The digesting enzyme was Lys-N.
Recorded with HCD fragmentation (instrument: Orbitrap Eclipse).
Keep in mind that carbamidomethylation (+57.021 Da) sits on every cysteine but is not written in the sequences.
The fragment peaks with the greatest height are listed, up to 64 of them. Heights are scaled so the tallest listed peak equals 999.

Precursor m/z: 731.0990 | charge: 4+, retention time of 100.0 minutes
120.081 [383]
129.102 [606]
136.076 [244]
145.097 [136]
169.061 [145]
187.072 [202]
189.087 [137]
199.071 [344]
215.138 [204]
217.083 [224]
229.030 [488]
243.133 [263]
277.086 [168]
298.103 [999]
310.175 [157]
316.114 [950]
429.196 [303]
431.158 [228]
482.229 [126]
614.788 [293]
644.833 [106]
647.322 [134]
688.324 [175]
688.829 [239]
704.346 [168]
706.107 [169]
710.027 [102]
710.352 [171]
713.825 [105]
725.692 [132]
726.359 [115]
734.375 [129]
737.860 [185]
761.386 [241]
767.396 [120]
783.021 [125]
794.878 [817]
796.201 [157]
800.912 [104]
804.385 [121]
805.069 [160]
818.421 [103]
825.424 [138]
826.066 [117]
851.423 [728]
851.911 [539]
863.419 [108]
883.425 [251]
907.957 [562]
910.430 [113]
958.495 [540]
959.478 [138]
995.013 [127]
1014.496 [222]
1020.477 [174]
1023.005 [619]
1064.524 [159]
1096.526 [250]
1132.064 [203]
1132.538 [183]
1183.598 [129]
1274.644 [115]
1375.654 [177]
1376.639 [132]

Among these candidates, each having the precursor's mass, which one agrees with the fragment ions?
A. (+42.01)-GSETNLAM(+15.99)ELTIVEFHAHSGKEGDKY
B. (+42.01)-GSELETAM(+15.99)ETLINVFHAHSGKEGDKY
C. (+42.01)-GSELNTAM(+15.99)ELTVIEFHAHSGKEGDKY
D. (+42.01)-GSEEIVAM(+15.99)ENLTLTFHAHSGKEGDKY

(+42.01)-GSELETAM(+15.99)ETLINVFHAHSGKEGDKY, choice B. Matches among the b and y ions: 9 for A, 18 for B, 10 for C and 10 for D.

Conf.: firm, 99%
Ion assignments:
mz,ion
310.175,y2
482.229,y4
883.425,y8
1020.477,y9
614.788,y11(2+)
1375.654,y12
688.324,y12(2+)
737.860,y13(2+)
794.878,y14(2+)
851.423,y15(2+)
907.957,y16(2+)
958.495,y17(2+)
1023.005,y18(2+)
1096.526,y19(2+)
1132.064,y20(2+)
187.072,b2
316.114,b3
429.196,b4
1014.496,y18-NH3(2+)
1064.524,y19-CH4SO(2+)
169.061,b2-H2O
298.103,b3-H2O
189.087,SE-CO internal
199.071,SE-H2O internal
215.138,TL internal
217.083,SE internal
243.133,EL internal
277.086,M(+15.99)E internal
120.081,imm. F
136.076,imm. Y
688.829,y12(2+)+i